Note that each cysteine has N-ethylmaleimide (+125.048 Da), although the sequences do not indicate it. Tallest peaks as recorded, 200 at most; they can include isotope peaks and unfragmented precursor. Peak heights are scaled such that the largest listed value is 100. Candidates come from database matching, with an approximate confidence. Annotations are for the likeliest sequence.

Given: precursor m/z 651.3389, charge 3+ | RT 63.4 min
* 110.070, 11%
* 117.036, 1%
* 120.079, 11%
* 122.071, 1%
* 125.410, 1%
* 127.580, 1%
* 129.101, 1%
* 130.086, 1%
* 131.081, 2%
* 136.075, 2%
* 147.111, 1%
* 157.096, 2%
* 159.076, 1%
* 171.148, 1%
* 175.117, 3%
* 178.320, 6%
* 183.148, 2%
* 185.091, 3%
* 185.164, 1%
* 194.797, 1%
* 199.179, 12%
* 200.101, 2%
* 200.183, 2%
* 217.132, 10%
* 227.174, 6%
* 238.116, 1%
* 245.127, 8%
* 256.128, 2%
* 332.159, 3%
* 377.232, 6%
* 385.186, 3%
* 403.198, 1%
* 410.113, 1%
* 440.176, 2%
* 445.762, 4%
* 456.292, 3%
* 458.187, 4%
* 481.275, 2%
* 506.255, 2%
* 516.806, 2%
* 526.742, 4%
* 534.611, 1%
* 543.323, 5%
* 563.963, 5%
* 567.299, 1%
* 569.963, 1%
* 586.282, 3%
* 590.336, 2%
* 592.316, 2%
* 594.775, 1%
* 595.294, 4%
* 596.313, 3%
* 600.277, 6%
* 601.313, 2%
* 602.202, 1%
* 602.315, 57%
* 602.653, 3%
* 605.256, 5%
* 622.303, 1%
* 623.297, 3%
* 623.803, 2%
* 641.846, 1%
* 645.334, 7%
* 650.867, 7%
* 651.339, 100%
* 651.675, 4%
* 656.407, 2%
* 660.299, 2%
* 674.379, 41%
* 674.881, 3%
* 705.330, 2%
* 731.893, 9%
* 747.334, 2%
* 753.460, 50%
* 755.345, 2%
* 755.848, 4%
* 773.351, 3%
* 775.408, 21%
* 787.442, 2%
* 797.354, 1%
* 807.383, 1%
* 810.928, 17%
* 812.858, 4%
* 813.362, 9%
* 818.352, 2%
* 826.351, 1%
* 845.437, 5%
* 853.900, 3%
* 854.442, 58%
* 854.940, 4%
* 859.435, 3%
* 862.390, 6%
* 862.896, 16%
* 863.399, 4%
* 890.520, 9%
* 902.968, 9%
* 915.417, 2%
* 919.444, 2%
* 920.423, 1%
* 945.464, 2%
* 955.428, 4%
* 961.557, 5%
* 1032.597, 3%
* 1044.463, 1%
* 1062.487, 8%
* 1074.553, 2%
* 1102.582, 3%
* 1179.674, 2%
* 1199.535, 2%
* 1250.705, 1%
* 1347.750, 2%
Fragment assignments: 175.117 -> y1 +R, 456.292 -> y4 +PLA, 543.323 -> y5 +S, 656.407 -> y6 +I, 753.460 -> y7 +P, 377.232 -> y7++, 890.520 -> y8 +H, 445.762 -> y8++, 961.557 -> y9 +A, 481.275 -> y9++, 1032.597 -> y10 +A, 516.806 -> y10++, 1179.674 -> y11 +F, 590.336 -> y11++, 1250.705 -> y12 +A, 1347.750 -> y13 +P, 674.379 -> y13++, 731.893 -> y14++ +D, 775.408 -> y15++ +S, 810.928 -> y16++ +A, 854.442 -> y17++ +S, 569.963 -> y17+++, 902.968 -> y18++ +P, 602.315 -> y18+++, 245.127 -> b2 +FP, 332.159 -> b3 +S, 403.198 -> b4 +A, 605.256 -> b6 +SD, 773.351 -> b8 +PA, 920.423 -> b9 +F, 1062.487 -> b11 +AA, 1199.535 -> b12 +H, 600.277 -> b12++, 845.437 -> y17-H2O++, 385.186 -> b4-H2O, 755.345 -> b8-H2O, 1044.463 -> b11-H2O, 217.132 -> a2, 645.334 -> parent-H2O+++, 651.339 -> parent+++, 131.081 -> SA-CO internal, 157.096 -> PS-CO internal, 159.076 -> SA internal, 185.091 -> PS internal, 238.116 -> PSA-H2O internal, 256.128 -> PSA internal, 458.187 -> PSASD internal, 595.294 -> PAFAAH internal, 110.070 -> imm(H), 120.079 -> imm(F), 602.653 -> y18+++ iso1, 651.675 -> parent+++ iso1, 674.881 -> y13++ iso1, 854.940 -> y17++ iso1
Putative IDs:
  FPSASDPAFAAHPISPLAR [0.99]
PTMs: none; Monoisotopic mass: 1950.9952 Da; Error: -0.2 ppm; Backbone bonds with an ion: 16 of 18; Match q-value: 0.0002; Neutral mass: 1950.995 Da; Order not shown by the fragments: P16-A18

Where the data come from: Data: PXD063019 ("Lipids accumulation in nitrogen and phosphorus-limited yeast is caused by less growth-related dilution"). The study covers Yarrowia lipolytica and Rhodotorula toruloides. Recorded for this sample: strain: IFO0880; material: cells; method: label-free data-dependent acquisition, Orbitrap Fusion Lumos. The protease here was trypsin. Ions fragmented via HCD.